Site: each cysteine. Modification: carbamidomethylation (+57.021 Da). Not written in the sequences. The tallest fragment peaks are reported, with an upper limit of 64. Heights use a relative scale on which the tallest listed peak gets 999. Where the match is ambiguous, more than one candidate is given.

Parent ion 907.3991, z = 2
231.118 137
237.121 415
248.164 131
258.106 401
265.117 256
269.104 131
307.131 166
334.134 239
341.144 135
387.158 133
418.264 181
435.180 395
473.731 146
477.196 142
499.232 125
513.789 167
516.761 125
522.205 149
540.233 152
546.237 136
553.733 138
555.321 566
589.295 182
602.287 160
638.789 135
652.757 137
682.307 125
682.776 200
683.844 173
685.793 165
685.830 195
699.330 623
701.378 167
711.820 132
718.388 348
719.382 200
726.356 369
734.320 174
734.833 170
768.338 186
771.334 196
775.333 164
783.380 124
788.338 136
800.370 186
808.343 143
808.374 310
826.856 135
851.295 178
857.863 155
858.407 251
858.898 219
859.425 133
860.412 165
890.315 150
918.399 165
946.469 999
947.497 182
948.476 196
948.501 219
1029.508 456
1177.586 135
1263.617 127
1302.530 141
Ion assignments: 248.16 -> y2 +TK, 418.26 -> y4 +AV, 555.32 -> y5 +H, 718.39 -> y6 +Y, 946.47 -> y8 +PM, 775.33 -> y13++, 265.12 -> b2 +TY, 540.23 -> b5 +STS, 1029.51 -> y9-H3PO4, 1263.62 -> y11-H3PO4, 726.36 -> y13-H3PO4++, 334.13 -> b3-H2O, 435.18 -> b4-H2O, 734.83 -> b13-H3PO4++, 237.12 -> a2, 858.41 -> precursor-H3PO4++, 699.33 -> int(PMYHAV)
What it could be:
- TYSTSFT[Phospho]PMYHAVTK | 98%
Calculated mass: 1812.7794 Da | Matched intensity: 43% | Backbone bonds with an ion: 7 of 14 | Source protein: Glutathione reductase, mitochondrial (GSR, P00390) | Position in protein: 442-456 | Precursor neutral mass: 1812.784 Da | Order not shown by the fragments: T1-Y2, S3-S5, F6-T7, P8-M9, A12-V13, T14-K15

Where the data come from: Sample origin: Homo sapiens. For digestion, trypsin was used. Measured on autoflex.